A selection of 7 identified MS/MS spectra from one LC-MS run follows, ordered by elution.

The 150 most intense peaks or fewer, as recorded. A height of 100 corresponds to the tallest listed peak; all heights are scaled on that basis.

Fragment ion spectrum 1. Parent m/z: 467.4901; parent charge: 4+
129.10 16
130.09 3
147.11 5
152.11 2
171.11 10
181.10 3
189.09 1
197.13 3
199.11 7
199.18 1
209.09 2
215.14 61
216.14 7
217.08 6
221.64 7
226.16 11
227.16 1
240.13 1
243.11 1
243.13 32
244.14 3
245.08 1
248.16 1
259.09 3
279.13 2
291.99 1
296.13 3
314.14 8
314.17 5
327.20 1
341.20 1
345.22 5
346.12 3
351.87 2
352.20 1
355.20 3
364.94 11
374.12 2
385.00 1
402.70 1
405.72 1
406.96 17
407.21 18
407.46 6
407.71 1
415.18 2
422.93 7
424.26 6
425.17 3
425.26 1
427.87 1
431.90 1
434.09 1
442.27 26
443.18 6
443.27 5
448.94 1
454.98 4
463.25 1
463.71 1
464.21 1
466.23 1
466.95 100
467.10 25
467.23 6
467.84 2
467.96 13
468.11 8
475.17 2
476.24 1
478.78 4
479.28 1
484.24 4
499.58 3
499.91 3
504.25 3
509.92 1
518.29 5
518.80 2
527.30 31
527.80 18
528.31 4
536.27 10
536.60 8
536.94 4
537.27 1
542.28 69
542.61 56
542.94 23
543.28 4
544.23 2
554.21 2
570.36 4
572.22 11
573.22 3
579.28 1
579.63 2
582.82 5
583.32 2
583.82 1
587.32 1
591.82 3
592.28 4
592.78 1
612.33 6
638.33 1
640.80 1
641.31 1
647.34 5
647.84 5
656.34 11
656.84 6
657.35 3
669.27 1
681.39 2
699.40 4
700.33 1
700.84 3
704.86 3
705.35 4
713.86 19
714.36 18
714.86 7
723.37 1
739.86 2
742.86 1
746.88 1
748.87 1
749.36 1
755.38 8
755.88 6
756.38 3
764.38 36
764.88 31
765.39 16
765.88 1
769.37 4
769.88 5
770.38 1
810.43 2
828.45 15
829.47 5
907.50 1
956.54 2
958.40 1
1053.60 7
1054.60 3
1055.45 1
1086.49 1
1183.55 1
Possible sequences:
1. LEPTDEEPKEEKPPTK	99%
Mods: none
Chemical formula: C81H131N19O31
Error: +2.9 ppm
Species: Homo sapiens
Ions assigned: 129.10 y1-H2O; 130.09 y1-NH3; 147.11 y1; 171.11 internal PT-CO; 181.10 internal PT-H2O; 189.09 internal TD-CO; 199.11 internal PT; 215.14 a2; 216.14 a2 isotope; 217.08 internal TD; 221.64 y4++; 226.16 internal PK; 227.16 internal PK isotope; 243.13 b2; 244.14 b2 isotope; 245.08 internal DE; 248.16 y2; 259.09 internal EE; 296.13 internal PTD-H2O; 314.14 internal PTD; 327.20 y3-H2O; 341.20 y6-H2O++; 345.22 y3; 346.12 internal TDE; 351.87 y9+++; 352.20 y9+++ isotope; 355.20 internal EPK; 374.12 internal DEE; 405.72 y7-H2O++; 406.96 y14++++; 407.21 y14++++ isotope; 407.46 y14++++ 2nd isotope; 407.71 y14++++ 3rd isotope; 424.26 y4-H2O; 425.26 y4-H2O isotope; 442.27 y4; 443.18 internal EPTD; 443.27 y4 isotope; 475.17 internal TDEE; 478.78 y8++; 479.28 y8++ isotope; 484.24 internal EEPK; 509.92 y13+++; 518.29 y9-H2O++; 518.80 y9-H2O++ isotope; 527.30 y9++; 527.80 y9++ isotope; 528.31 y9++ 2nd isotope; 542.28 y14+++; 542.61 y14+++ isotope; 542.94 y14+++ 2nd isotope; 543.28 y14+++ 3rd isotope; 570.36 y5; 572.22 internal PTDEE; 573.22 internal PTDEE isotope; 582.82 y10-H2O++; 583.32 y10-H2O++ isotope; 583.82 y10-H2O++ 2nd isotope; 591.82 y10++; 612.33 internal PKEEK; 647.34 y11-H2O++; 647.84 y11-H2O++ isotope; 656.34 y11++; 656.84 y11++ isotope; 657.35 y11++ 2nd isotope; 669.27 internal PTDEEP; 681.39 y6-H2O; 699.40 y6; 704.86 y12-H2O++; 705.35 y12-NH3++; 713.86 y12++; 714.36 y12++ isotope; 714.86 y12++ 2nd isotope; 755.38 y13-H2O++; 755.88 y13-H2O++ isotope; 756.38 y13-H2O++ 2nd isotope; 764.38 y13++; 764.88 y13++ isotope; 765.39 y13++ 2nd isotope; 765.88 y13++ 3rd isotope; 810.43 y7-H2O; 828.45 y7; 956.54 y8; 1053.60 y9; 1054.60 y9 isotope

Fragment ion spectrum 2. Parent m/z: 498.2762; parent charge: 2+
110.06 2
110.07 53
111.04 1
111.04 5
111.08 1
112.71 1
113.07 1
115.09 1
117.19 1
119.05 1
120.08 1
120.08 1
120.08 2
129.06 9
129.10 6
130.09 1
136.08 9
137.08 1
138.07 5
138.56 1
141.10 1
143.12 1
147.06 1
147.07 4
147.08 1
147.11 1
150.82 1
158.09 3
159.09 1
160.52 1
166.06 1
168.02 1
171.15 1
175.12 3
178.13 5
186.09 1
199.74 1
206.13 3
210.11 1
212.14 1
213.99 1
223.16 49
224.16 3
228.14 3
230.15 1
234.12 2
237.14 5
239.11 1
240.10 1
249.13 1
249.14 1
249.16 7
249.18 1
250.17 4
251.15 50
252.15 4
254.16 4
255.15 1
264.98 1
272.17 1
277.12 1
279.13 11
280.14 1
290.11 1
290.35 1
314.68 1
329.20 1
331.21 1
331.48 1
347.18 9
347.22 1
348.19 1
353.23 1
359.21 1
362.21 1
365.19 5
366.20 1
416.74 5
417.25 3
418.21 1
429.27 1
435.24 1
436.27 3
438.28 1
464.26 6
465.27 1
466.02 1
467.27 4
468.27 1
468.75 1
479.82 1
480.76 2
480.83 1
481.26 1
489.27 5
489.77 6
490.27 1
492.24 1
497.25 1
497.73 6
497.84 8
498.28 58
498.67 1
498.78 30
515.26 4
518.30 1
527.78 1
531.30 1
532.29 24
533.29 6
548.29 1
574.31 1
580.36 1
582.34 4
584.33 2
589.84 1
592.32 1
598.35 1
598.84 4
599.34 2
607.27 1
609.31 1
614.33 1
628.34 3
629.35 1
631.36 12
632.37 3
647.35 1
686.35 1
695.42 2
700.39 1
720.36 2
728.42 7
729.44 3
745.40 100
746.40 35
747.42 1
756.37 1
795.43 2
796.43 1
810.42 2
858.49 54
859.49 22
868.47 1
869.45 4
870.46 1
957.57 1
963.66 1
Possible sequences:
1. HLNVPRPY	99%
Mods: none
Chemical formula: C46H70N14O11
Error: +3.0 ppm
Species: Homo sapiens
Ions assigned: 110.07 imm. H; 111.08 imm. H isotope; 136.08 imm. Y; 137.08 imm. Y isotope; 223.16 a2; 224.16 a2 isotope; 228.14 internal LN; 251.15 b2; 252.15 b2 isotope; 254.16 internal PR; 279.13 y2; 280.14 y2 isotope; 347.18 b3-H2O; 348.19 b3-H2O isotope; 359.21 b6++; 365.19 b3; 366.20 b3 isotope; 418.21 y3-NH3; 435.24 y3; 436.27 a4; 464.26 b4; 465.27 b4 isotope; 467.27 internal NVPR; 468.27 internal NVPR isotope; 489.27 p-H2O++; 489.77 p-H2O++ isotope; 490.27 p-H2O++ 2nd isotope; 498.28 p++; 498.78 p++ isotope; 515.26 y4-NH3; 532.29 y4; 533.29 y4 isotope; 614.33 y5-NH3; 631.36 y5; 632.37 y5 isotope; 700.39 b6-NH3; 745.40 y6; 746.40 y6 isotope; 858.49 y7; 859.49 y7 isotope

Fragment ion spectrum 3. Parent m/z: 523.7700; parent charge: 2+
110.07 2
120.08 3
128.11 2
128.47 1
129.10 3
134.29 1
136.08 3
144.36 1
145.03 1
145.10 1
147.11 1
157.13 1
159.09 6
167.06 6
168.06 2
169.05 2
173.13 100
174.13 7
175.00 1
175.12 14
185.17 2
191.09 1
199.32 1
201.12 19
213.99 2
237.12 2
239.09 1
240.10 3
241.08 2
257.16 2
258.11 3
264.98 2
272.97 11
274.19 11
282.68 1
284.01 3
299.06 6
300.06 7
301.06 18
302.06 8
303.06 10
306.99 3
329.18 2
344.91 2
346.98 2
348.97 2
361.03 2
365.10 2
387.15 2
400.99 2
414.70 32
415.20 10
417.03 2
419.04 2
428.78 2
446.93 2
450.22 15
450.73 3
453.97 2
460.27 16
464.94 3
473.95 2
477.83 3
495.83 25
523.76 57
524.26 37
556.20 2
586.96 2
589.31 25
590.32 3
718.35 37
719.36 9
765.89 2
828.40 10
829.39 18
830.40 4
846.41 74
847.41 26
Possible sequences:
1. SIQEEWVR	99%
Mods: none
Chemical formula: C46H71N13O15
Error: +5.9 ppm
Species: Homo sapiens
Ions assigned: 159.09 imm. W; 173.13 a2; 174.13 a2 isotope; 175.12 y1; 201.12 b2; 240.10 internal QE-H2O; 257.16 y2-NH3; 258.11 internal QE; 274.19 y2; 329.18 b3; 387.15 internal QEE; 414.70 y6-H2O++; 415.20 y6-H2O++ isotope; 460.27 y3; 589.31 y4; 590.32 y4 isotope; 718.35 y5; 719.36 y5 isotope; 828.40 y6-H2O; 829.39 y6-NH3; 830.40 y6-NH3 isotope; 846.41 y6; 847.41 y6 isotope

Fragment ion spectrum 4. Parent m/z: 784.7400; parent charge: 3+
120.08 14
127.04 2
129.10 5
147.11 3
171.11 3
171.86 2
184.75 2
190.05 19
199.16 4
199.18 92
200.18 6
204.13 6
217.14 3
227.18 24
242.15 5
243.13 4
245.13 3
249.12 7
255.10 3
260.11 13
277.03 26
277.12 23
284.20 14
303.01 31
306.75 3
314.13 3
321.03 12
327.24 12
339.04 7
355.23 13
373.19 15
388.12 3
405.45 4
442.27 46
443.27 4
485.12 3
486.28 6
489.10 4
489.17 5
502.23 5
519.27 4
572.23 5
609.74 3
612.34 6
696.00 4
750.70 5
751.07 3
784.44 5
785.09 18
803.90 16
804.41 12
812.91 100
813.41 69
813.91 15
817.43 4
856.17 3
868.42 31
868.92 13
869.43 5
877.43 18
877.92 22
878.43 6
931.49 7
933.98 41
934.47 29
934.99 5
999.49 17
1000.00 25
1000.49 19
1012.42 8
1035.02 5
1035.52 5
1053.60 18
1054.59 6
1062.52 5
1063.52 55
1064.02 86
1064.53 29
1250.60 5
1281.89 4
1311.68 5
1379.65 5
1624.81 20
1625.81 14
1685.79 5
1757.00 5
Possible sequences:
1. LIGAMLEPTDEEPKEEKPPTK	99%
Mods: none
Chemical formula: C103H170N24O36S
Error: +2.2 ppm
Species: Homo sapiens
Ions assigned: 129.10 y1-H2O; 147.11 y1; 171.11 internal IG; 199.18 a2; 200.18 a2 isotope; 217.14 internal ML-CO; 227.18 b2; 242.15 internal IGA; 243.13 internal LE; 245.13 internal ML; 260.11 internal GAM; 284.20 b3; 314.13 internal PTD; 327.24 a4; 355.23 b4; 373.19 internal IGAM; 442.27 y4; 443.27 y4 isotope; 486.28 b5; 612.34 internal PKEEK; 803.90 y14-H2O++; 804.41 y14-H2O++ isotope; 812.91 y14++; 813.41 y14++ isotope; 813.91 y14++ 2nd isotope; 868.42 y15-H2O++; 868.92 y15-H2O++ isotope; 869.43 y15-H2O++ 2nd isotope; 877.43 y15++; 877.92 y15++ isotope; 933.98 y16++; 934.47 y16++ isotope; 999.49 y17++; 1000.00 y17++ isotope; 1035.02 y18++; 1035.52 y18++ isotope; 1053.60 y9; 1063.52 y19++; 1064.02 y19++ isotope; 1064.53 y19++ 2nd isotope; 1311.68 y11; 1624.81 y14; 1625.81 y14 isotope

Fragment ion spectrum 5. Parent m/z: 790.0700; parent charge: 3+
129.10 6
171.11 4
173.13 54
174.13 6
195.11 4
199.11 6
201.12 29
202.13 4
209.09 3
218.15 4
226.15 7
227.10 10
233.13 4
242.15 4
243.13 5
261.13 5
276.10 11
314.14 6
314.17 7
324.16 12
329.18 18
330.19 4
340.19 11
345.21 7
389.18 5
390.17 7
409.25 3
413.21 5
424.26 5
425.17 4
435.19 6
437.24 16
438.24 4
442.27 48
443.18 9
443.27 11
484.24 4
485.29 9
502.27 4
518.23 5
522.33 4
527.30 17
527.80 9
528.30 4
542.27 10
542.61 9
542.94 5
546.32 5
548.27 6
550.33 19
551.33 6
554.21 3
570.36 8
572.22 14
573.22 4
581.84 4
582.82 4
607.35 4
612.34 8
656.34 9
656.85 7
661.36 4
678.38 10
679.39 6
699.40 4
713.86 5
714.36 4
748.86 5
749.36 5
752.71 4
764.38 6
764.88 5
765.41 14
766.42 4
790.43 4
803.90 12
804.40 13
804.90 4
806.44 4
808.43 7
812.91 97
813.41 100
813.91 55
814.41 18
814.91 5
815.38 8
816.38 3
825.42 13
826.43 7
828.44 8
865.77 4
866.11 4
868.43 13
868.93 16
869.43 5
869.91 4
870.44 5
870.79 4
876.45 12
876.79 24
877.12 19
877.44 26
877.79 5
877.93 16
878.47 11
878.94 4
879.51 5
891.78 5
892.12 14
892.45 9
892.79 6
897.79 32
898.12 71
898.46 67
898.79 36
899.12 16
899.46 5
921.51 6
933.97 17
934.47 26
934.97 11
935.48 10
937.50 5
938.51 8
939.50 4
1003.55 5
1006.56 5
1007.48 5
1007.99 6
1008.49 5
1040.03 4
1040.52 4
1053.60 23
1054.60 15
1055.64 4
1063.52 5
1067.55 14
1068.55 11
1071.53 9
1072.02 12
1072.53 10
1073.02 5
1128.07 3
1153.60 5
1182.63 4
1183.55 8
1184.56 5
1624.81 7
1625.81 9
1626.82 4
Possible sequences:
1. LIGAM[Oxidation]LEPTDEEPKEEKPPTK	99%
Mods: oxidation on M5
Chemical formula: C103H170N24O37S
Error: +0.1 ppm
Species: Homo sapiens
Ions assigned: 129.10 y1-H2O; 242.15 internal IGA; 276.10 internal GAM[Oxidation]; 314.14 internal PTD; 340.19 internal LEP; 345.21 y3; 389.18 internal IGAM[Oxidation]; 390.17 internal M[Oxidation]LE; 424.26 y4-H2O; 442.27 y4; 443.18 internal EPTD; 443.27 y4 isotope; 484.24 internal EEPK; 502.27 b5; 527.30 y9++; 527.80 y9++ isotope; 528.30 y9++ 2nd isotope; 570.36 y5; 572.22 internal PTDEE; 582.82 y10-H2O++; 612.34 internal PKEEK; 656.34 y11++; 656.85 y11++ isotope; 699.40 y6; 713.86 y12++; 714.36 y12++ isotope; 764.38 y13++; 764.88 y13++ isotope; 803.90 y14-H2O++; 804.40 y14-NH3++; 804.90 y14-NH3++ isotope; 812.91 y14++; 813.41 y14++ isotope; 813.91 y14++ 2nd isotope; 814.41 y14++ 3rd isotope; 828.44 y7; 868.43 y15-H2O++; 868.93 y15-NH3++; 869.43 y15-NH3++ isotope; 877.44 y15++; 933.97 y16++; 934.47 y16++ isotope; 934.97 y16++ 2nd isotope; 1007.48 y17++; 1007.99 y17++ isotope; 1008.49 y17++ 2nd isotope; 1053.60 y9; 1054.60 y9 isotope; 1071.53 y19++; 1072.02 y19++ isotope; 1072.53 y19++ 2nd isotope; 1073.02 y19++ 3rd isotope; 1128.07 y20++; 1182.63 y10; 1624.81 y14; 1625.81 y14 isotope; 1626.82 y14 2nd isotope

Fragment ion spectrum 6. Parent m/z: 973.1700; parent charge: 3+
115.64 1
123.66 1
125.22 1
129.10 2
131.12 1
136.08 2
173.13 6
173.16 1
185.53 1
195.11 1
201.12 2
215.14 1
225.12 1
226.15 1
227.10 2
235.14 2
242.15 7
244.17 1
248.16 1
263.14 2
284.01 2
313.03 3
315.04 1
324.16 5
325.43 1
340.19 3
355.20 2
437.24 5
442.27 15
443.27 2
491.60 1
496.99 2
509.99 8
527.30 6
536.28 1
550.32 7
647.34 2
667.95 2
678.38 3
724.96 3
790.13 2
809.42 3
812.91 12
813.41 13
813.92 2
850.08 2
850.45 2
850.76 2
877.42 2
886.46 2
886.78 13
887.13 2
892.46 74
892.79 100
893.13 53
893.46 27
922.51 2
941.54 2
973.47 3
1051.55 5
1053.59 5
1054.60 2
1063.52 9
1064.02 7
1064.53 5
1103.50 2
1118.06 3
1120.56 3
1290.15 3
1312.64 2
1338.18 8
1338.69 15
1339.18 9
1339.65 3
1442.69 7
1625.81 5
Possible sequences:
1. LQPPELIGAMLEPTDEEPKEEKPPTK picked at isotope +1	85%
Mods: none
Chemical formula: C129H210N30O44S
Species: Homo sapiens
Ions assigned: 129.10 y1-H2O; 225.12 b2-NH3; 242.15 b2; 248.16 y2; 324.16 internal PPE; 340.19 internal PEL; 355.20 internal EPK; 437.24 internal PPEL; 442.27 y4; 443.27 y4 isotope; 527.30 y9++; 550.32 internal PPELI; 647.34 y11-H2O++; 678.38 b6; 812.91 y14++; 813.41 y14++ isotope; 877.42 y15++; 892.46 y24+++; 892.79 y24+++ isotope; 893.13 y24+++ 2nd isotope; 893.46 y24+++ 3rd isotope; 1053.59 y9; 1063.52 y19++; 1064.02 y19++ isotope; 1064.53 y19++ 2nd isotope; 1338.18 y24++; 1338.69 y24++ isotope; 1339.18 y24++ 2nd isotope

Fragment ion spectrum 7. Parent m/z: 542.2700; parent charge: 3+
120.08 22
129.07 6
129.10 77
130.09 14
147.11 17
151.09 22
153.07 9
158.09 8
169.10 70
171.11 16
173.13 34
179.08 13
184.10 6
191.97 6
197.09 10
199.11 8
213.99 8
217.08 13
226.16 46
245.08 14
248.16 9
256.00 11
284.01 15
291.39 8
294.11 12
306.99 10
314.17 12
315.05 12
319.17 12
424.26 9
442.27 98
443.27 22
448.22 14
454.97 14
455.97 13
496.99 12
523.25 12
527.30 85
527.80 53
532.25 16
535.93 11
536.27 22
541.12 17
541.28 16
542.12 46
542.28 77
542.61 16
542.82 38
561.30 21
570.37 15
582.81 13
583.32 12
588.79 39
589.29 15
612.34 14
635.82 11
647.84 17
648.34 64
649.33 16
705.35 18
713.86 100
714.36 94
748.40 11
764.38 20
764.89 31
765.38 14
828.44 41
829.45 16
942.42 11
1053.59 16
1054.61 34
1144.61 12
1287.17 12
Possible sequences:
1. PTDEEPKEEKPPTK	90%
Mods: none
Chemical formula: C70H113N17O27
Error: -6.8 ppm
Species: Homo sapiens
Ions assigned: 129.10 y1-H2O; 130.09 y1-NH3; 147.11 y1; 171.11 a2; 199.11 b2; 248.16 y2; 424.26 y4-H2O; 442.27 y4; 443.27 y4 isotope; 527.30 y9++; 527.80 y9++ isotope; 536.27 p-H2O+++; 542.28 p+++; 542.61 p+++ isotope; 570.37 y5; 582.81 y10-H2O++; 612.34 internal PKEEK; 647.84 y11-NH3++; 705.35 y12-NH3++; 713.86 y12++; 714.36 y12++ isotope; 764.38 y13++; 764.89 y13++ isotope; 828.44 y7; 829.45 y7 isotope; 1053.59 y9

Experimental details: Species sampled: Homo sapiens. The fragments were produced by HCD.